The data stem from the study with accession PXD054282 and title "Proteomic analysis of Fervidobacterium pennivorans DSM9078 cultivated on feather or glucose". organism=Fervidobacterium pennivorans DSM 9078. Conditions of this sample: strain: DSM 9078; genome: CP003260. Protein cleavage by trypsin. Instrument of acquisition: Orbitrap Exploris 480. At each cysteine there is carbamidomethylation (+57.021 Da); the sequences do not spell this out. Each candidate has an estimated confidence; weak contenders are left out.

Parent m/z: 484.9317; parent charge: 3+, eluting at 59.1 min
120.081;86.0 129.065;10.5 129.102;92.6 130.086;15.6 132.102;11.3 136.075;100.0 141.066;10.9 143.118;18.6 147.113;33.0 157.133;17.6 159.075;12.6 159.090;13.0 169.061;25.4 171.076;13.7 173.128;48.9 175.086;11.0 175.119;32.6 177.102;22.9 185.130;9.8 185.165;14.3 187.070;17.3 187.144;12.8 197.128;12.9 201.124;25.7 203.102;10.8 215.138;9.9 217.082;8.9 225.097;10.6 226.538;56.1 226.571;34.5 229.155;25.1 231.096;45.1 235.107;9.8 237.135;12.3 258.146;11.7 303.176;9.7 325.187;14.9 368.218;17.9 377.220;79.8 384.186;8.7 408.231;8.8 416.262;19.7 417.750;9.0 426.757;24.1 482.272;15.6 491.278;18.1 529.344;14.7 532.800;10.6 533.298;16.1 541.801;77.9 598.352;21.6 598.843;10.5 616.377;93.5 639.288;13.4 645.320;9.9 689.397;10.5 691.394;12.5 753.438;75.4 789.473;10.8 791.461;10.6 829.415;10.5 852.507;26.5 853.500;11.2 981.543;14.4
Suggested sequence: EGALTEVHSILQR - secure
Elemental formula: C62H105N19O21
Calculated monoisotopic mass: 1451.7732 Da
Mass error: +0.0 ppm
Matched intensity: 53%
Bond coverage: 11 of 12
Source protein: Flagellin (Ferpe_1849, H9UEF6)
Protein positions: 77-89
Organism: Fervidobacterium pennivorans
Stretches of unproven order: E1-G2
Interpreted peaks:
120.081;86.0 [?] 129.065;10.5 [internal-GA] 129.102;92.6 [?] 130.086;15.6 [?] 132.102;11.3 [?] 136.075;100.0 [?] 141.066;10.9 [?] 143.118;18.6 [?] 147.113;33.0 [?] 157.133;17.6 [internal-AL-CO] 159.075;12.6 [a2] 159.090;13.0 [?] 169.061;25.4 [b2-H2O] 171.076;13.7 [?] 173.128;48.9 [internal-SI-CO] 175.086;11.0 [?] 175.119;32.6 [y1] 177.102;22.9 [?] 185.130;9.8 [internal-AL] 185.165;14.3 [?] 187.070;17.3 [b2] 187.144;12.8 [internal-LT-CO] 197.128;12.9 [internal-LT-H2O] 201.124;25.7 [internal-SI] 203.102;10.8 [internal-TE-CO] 215.138;9.9 [internal-LT] 217.082;8.9 [?] 225.097;10.6 [internal-HS] 226.538;56.1 [?] 226.571;34.5 [?] 229.155;25.1 [?] 231.096;45.1 [internal-TE] 235.107;9.8 [?] 237.135;12.3 [internal-VH] 258.146;11.7 [?] 303.176;9.7 [y2] 325.187;14.9 [?] 368.218;17.9 [y6-H2O++] 377.220;79.8 [y6++] 384.186;8.7 [?] 408.231;8.8 [?] 416.262;19.7 [y3] 417.750;9.0 [y7-H2O++] 426.757;24.1 [y7++] 482.272;15.6 [y8-H2O++] 491.278;18.1 [y8++] 529.344;14.7 [y4] 532.800;10.6 [y9-H2O++] 533.298;16.1 [?] 541.801;77.9 [y9++] 598.352;21.6 [y10++] 598.843;10.5 [?] 616.377;93.5 [y5] 639.288;13.4 [?] 645.320;9.9 [?] 689.397;10.5 [?] 691.394;12.5 [?] 753.438;75.4 [y6] 789.473;10.8 [?] 791.461;10.6 [?] 829.415;10.5 [?] 852.507;26.5 [y7] 853.500;11.2 [?] 981.543;14.4 [y8]